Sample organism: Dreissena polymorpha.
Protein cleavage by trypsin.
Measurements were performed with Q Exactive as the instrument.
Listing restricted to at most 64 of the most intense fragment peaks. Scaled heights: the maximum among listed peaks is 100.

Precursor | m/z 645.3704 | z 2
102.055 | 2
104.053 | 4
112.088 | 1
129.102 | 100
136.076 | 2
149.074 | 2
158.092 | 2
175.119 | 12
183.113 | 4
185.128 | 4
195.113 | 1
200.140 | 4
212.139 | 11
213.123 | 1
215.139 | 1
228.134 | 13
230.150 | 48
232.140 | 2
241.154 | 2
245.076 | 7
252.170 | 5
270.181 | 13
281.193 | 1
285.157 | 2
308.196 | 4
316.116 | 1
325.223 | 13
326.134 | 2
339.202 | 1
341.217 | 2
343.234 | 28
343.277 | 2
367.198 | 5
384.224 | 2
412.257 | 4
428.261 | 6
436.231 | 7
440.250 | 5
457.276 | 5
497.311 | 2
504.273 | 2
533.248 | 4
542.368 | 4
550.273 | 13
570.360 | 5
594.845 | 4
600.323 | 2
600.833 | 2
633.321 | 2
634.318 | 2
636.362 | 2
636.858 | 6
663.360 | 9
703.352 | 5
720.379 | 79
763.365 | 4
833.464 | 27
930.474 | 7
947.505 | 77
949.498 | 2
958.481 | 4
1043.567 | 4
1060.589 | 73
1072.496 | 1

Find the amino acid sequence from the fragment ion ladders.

Charge 2+ and m/z 645.3704 put the neutral mass of the precursor at 1288.726 Da.

y ions in order from the C-terminus, measured from water plus a proton (19.018):
y1 175.119: +156.101 = R
y2 232.140: +57.021 = G
y4 436.231: +204.091 = a gap that could be F + G
y5 550.273: +114.042 = N
y6 663.360: +113.087 = L/I
y7 720.379: +57.019 = G
y8 833.464: +113.085 = L/I
y9 947.505: +114.041 = N
y10 1060.589: +113.084 = L/I
Gap between the last y ion and the whole peptide (MH+): 229.14 = a gap that could be K + T

From a start of one proton (1.007), the b ions read from the N-terminal end:
b2 230.150: +229.143 = a gap that could be K + T
b3 343.234: +113.084 = L/I
b4 457.276: +114.042 = N
b5 570.360: +113.084 = L/I

Result: [229.143 Da]LNLGLN[204.091 Da]GR, incomplete where a mass is shown. L = Leu or Ile.

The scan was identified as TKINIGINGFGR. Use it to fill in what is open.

The gap of 229.143 is TK, calculated 229.143.
The gap of 204.091 is GF, calculated 204.090.
Peptide mass: 1288.725 Da (calculated).

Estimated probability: 0.99
Fragment ions:
112.088  R-NH3 immonium
158.092  y1-NH3
175.119  y1
200.140  internal-IN-CO
212.139  b2-H2O
213.123  b2-NH3
228.134  internal-IN
230.150  b2
232.140  y2
285.157  internal-NIG
325.223  b3-H2O
341.217  internal-INI
343.234  b3
436.231  y4
440.250  b4-NH3
457.276  b4
533.248  y5-NH3
542.368  a5
550.273  y5
570.360  b5
594.845  y11²⁺
636.362  p-H2O²⁺
636.858  p-NH3²⁺
663.360  y6
703.352  y7-NH3
720.379  y7
833.464  y8
930.474  y9-NH3
947.505  y9
1043.567  y10-NH3
1060.589  y10